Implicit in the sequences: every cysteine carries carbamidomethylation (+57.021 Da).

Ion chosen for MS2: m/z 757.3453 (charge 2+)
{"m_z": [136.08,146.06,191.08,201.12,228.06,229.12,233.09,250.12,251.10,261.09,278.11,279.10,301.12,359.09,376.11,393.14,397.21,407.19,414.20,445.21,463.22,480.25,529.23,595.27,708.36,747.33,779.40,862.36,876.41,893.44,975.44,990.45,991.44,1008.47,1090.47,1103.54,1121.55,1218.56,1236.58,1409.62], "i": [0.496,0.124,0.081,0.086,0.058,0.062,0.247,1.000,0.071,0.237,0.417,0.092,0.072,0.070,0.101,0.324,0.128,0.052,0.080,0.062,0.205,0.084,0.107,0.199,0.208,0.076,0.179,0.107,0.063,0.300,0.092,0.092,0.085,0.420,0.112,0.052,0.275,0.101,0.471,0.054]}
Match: unknown
Observed mass: 1512.676 Da

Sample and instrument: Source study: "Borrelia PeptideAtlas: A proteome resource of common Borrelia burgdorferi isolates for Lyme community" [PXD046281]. Species: Borreliella burgdorferi.